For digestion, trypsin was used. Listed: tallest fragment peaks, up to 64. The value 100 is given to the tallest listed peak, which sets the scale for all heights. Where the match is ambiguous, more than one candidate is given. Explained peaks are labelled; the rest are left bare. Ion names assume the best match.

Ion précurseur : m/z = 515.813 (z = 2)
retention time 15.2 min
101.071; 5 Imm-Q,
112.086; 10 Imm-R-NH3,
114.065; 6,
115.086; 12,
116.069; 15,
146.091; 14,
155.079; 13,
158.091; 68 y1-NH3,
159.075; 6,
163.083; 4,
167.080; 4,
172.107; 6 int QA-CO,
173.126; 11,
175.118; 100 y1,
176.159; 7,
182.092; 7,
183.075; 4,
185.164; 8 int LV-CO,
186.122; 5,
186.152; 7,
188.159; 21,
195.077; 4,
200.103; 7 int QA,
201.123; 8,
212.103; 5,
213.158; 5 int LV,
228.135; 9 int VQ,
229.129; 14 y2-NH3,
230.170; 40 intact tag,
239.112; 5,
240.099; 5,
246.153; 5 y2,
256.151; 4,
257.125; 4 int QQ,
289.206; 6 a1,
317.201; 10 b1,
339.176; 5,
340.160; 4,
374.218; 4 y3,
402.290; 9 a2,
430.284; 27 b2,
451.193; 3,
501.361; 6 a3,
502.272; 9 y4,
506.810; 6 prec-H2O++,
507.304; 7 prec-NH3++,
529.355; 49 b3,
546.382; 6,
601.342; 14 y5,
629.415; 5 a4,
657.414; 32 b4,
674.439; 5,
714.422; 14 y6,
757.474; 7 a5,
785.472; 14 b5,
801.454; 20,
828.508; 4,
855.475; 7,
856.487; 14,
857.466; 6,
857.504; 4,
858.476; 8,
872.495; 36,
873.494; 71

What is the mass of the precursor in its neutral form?
With 1.00728 as the proton mass, (m/z − 1.00728) × 2 = 1029.611 Da.

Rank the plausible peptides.
[TMT6plex]-SLVQQAR
Confidence: 0.95

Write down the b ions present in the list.
b1, b2, b3, b4 and b5.

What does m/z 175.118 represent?
Peak m/z 175.118 -> y1: the last residue (R), charge 1+.

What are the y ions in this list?
y1, y2, y3, y4, y5 and y6.

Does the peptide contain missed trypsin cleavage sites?
The peptide contains none.